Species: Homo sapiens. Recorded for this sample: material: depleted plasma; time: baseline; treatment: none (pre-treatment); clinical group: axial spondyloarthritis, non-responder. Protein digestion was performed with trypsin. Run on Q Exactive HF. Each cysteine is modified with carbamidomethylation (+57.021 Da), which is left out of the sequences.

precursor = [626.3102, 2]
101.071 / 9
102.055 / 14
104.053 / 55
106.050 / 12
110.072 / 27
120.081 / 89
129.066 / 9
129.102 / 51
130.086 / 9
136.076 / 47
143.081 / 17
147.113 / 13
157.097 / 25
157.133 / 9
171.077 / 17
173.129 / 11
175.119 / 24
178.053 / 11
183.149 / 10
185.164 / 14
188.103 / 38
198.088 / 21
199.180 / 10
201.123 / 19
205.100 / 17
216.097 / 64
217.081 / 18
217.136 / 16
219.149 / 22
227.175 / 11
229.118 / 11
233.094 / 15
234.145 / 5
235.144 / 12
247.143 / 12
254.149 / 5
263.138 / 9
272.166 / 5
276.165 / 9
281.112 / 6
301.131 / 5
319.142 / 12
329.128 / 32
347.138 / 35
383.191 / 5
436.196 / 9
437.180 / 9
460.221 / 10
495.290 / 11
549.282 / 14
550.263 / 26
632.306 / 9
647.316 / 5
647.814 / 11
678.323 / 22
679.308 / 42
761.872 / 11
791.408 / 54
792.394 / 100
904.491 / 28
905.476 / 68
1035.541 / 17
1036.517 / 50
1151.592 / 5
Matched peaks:
175.119 → y_1 +R
276.165 → y_2 +T
436.196 → y_3 +C
549.282 → y_4 +I
678.323 → y_5 +E
791.408 → y_6 +L
904.491 → y_7 +I
216.097 → b_2 +NT
347.138 → b_3 +M
460.221 → b_4 +I
198.088 → b_2-18
329.128 → b_3-18
188.103 → a_2
319.142 → a_3
102.055 → E immonium
104.053 → M immonium
Top candidate: NTMILEICTR isolated at M+1 (very low, 25%)